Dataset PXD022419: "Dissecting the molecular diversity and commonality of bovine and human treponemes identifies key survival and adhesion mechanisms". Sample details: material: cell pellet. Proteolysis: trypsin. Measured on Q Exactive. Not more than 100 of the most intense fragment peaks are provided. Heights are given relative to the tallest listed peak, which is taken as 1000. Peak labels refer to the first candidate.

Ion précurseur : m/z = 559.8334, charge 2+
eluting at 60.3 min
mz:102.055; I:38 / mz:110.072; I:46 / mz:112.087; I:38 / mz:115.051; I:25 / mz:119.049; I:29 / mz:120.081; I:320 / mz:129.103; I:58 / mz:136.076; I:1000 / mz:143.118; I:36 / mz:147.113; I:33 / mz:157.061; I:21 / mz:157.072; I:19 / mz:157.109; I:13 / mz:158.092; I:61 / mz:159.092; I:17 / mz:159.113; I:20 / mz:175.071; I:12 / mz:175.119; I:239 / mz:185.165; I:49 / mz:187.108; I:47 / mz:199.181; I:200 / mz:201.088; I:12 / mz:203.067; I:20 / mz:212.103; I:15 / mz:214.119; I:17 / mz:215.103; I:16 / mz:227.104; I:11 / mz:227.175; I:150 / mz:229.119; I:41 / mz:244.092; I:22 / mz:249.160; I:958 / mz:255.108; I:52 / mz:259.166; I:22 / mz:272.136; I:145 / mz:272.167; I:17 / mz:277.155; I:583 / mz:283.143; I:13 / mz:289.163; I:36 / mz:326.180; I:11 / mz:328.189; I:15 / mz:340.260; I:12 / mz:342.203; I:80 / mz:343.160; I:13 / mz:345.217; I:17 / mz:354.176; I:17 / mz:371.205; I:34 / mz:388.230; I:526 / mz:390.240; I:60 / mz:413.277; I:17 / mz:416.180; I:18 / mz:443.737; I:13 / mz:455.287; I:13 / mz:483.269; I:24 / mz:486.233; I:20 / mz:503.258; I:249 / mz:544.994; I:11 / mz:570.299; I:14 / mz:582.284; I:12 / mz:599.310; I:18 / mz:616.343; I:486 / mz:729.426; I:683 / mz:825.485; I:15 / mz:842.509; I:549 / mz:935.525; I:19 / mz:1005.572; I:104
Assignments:
m/z 175.12: y1
m/z 289.16: y2
m/z 388.23: y3
m/z 503.26: y4
m/z 616.34: y5
m/z 729.43: y6
m/z 842.51: y7
m/z 1005.57: y8
m/z 277.16: b2
m/z 390.24: b3
m/z 157.11: y1-H2O
m/z 158.09: y1-NH3
m/z 272.14: y2-NH3
m/z 371.21: y3-NH3
m/z 486.23: y4-NH3
m/z 599.31: y5-NH3
m/z 825.49: y7-NH3
m/z 249.16: a2
m/z 187.11: internal-DV-CO
m/z 199.18: internal-IL-CO
m/z 214.12: internal-VN
m/z 215.10: internal-DV
m/z 227.18: internal-IL
m/z 229.12: internal-LD
m/z 328.19: internal-LDV
m/z 340.26: internal-ILL
m/z 342.20: internal-LLD
m/z 455.29: internal-ILLD
m/z 112.09: imm R-NH3
m/z 136.08: imm Y
What it could be:
1) LYILLDVNR: 0.99
Modified residues: none
Elemental formula: C52H87N13O14
Calculated monoisotopic mass: 1117.6495 Da
Explained intensity: 85%
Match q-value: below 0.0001
Order taken from the database: none